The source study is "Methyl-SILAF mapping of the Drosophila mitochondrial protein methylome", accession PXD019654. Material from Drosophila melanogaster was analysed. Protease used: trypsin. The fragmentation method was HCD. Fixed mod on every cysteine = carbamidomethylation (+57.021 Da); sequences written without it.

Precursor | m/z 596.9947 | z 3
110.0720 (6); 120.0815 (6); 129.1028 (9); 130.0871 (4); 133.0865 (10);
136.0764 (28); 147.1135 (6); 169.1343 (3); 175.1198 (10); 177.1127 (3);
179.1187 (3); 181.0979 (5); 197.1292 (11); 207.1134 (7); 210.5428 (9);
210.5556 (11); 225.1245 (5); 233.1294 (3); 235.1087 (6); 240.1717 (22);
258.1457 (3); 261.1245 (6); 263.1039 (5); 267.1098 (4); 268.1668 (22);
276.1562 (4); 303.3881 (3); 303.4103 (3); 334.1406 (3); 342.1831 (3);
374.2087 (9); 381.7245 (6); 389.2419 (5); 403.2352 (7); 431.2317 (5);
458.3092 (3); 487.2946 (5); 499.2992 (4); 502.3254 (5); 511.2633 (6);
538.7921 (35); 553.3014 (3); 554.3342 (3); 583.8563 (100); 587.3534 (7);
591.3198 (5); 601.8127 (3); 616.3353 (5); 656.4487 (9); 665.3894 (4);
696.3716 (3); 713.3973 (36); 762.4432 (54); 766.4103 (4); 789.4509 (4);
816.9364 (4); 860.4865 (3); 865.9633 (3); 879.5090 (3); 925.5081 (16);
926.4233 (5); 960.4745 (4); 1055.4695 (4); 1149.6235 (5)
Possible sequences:
* RTGAIVDVPVGDELLGR + a sodium ion in place of a proton (+21.982 Da) (site open): tentative, 40%
Measured neutral mass: 1787.962 Da
Annotated peaks:
| m/z | ion |
|---|---|
| 175.12 | y1+ |
| 458.31 | y4+ |
| 587.35 | y5+ |
| 538.79 | y10++ |
| 766.41 | y15++ |
| 816.94 | y16++ |
| 499.30 | b5+ |
| 713.40 | b7+ |
| 601.81 | b12++ |
| 960.47 | y9-NH3+ |
| 696.37 | b7-NH3+ |
| 591.32 | prec-NH3+++ |